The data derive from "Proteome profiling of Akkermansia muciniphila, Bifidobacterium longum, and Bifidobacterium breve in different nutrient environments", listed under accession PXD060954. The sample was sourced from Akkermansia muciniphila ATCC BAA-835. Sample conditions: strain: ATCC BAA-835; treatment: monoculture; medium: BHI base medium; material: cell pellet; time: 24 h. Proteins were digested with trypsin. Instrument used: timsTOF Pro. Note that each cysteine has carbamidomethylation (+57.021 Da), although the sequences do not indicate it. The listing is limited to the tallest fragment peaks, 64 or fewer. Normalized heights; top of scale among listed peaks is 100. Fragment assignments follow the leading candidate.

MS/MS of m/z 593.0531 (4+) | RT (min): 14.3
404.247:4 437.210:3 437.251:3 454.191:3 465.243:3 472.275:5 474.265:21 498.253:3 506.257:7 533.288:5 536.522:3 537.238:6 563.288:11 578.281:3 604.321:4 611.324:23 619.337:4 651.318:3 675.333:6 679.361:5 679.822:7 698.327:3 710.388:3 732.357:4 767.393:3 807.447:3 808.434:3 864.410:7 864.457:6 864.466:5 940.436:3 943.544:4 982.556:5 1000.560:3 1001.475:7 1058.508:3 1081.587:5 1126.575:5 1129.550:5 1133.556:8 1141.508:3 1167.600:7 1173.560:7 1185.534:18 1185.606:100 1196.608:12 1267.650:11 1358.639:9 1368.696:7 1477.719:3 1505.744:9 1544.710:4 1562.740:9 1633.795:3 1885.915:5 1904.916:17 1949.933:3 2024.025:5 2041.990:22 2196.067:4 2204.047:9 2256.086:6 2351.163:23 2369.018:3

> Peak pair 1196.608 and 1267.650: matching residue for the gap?
The residue mass of alanine (A) is 71.037, which matches the gap of 71.042.

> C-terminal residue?
R = arginine.

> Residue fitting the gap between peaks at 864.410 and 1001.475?
Peak-to-peak difference 137.065; matches histidine (H), residue mass 137.059.

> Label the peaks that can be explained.
474.265 is y4, 611.324 is y5 +H, 710.388 is y6 +V, 807.447 is y7 +P, 864.466 is y8 +G, 563.288 is y11 2+ +GGF, 1196.608 is y12 +A, 1267.650 is y13 +A, 1368.696 is y14 +T, 1505.744 is y15 +H, 1904.916 is y19, 2041.990 is y20 +H, 2256.086 is y22 +DV, 465.243 is b4, 864.410 is b8, 1001.475 is b9 +H, 1173.560 is b11 +TA, 651.318 is b13 2+ +AG, 1358.639 is b14 +G, 679.822 is b14 2+, 1562.740 is b16 +FG, 732.357 is b22 3+, 578.281 is b11-H2O 2+, 1544.710 is b16-H2O, 1949.933 is b20-NH3, 437.251 is a4, 437.210 is int(HALD)

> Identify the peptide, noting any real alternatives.
LDVHGNVEHTAAGGFGPVHALDR (fairly high, 90%)

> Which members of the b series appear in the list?
b4, b8, b9, b11, b13, b14, b16 and b22.

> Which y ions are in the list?
y4, y5, y6, y7, y8, y11, y12, y13, y14, y15, y19, y20 and y22.

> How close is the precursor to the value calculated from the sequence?
Calc. m/z 593.0491, error +6.8 ppm.